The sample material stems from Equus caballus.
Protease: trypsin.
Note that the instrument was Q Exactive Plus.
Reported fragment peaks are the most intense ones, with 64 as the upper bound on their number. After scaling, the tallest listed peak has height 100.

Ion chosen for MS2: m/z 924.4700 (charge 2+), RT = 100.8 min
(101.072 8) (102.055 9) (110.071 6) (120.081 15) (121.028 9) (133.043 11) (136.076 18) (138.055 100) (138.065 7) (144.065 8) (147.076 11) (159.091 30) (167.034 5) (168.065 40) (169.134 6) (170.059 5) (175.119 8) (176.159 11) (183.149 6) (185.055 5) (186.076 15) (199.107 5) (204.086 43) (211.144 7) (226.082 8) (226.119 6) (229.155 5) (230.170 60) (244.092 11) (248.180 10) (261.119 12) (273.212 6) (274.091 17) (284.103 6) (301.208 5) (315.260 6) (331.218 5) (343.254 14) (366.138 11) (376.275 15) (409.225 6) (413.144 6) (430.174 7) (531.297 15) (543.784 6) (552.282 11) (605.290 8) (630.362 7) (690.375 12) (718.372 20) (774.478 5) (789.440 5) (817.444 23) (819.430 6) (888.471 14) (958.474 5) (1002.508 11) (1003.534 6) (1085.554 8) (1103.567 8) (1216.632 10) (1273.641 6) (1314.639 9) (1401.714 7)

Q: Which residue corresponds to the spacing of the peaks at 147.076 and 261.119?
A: The two peaks differ by 114.043; this matches asparagine (N), residue mass 114.043.

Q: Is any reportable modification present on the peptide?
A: Yes. Mods: a TMT 6/10/11-plex tag on the N-terminus and carbamidomethylation on C2.

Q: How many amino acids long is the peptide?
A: It has 14 residues.

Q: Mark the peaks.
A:
y1 +Q	147.076
y2 +N	261.119
b1 +(+229.16)-T	331.218
b3 +C(+57.02)N	605.290
b4 +L	718.372
b5 +V	817.444
b6 +A	888.471
b7 +N	1002.508
b8 +T	1103.567
b9 +L	1216.632
b11 +GQ	1401.714
y2-NH3	244.092
y3-NH3	430.174
b8-H2O	1085.554
a4	690.375
immonium Q	101.072
immonium C(cam)	133.043
immonium W	159.091
whole tag	230.170

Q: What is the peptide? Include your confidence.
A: (+229.16)-TC(+57.02)NLVANTLGQWNQ
Estimated confidence: near certain, 99%

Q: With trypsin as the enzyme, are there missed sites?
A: No, none.

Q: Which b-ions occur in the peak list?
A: b1, b3, b4, b5, b6, b7, b8, b9 and b11.

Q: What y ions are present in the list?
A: y1 and y2.